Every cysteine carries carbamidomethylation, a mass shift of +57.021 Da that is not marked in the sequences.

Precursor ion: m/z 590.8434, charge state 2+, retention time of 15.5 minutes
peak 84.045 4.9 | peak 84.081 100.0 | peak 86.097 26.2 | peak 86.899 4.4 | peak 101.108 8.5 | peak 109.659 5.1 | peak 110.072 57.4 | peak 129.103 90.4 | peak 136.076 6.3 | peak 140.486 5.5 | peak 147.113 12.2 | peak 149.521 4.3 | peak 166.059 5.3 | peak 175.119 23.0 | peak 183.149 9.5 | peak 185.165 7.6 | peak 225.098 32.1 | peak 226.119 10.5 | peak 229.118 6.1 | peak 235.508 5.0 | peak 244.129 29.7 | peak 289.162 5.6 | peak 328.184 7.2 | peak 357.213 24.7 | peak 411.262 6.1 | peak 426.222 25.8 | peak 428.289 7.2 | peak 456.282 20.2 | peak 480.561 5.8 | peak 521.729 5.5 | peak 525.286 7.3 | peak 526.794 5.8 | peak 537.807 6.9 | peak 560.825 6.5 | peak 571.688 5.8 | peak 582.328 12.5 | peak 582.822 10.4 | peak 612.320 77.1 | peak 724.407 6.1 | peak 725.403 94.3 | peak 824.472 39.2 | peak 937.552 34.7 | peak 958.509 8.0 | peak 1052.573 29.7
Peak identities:
ion	m/z
y1+ +R	175.119
y2+ +N	289.162
y3+ +H	426.222
y4+ +V	525.286
y5+ +S	612.320
y6+ +L	725.403
y7+ +V	824.472
y8+ +L	937.552
y9+ +D	1052.573
y9++	526.794
b2+ +KD	244.129
b3+ +L	357.213
b4+ +V	456.282
b2-H2O+	226.119
a1+	101.108
a4+	428.289
parent-NH3++	582.328
DL internal	229.118
DLV internal	328.184
Imm-K-NH3	84.081
Imm-L/I	86.097
Imm-H	110.072
Rank 1: KDLVLSVHNR (confidence 0.99)
PTMs: none
Mass error: -0.1 ppm
Intensity explained: 72%
Backbone bonds with an ion: 9 of 9

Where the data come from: The sample comes from Homo sapiens. Sample details: run type: fraction series; strain: Hep3B; material: cells; health: hepatocellular carcinoma; method: Q Exactive, data-dependent LC-MS/MS; fraction: fraction 5. Fragmentation: HCD.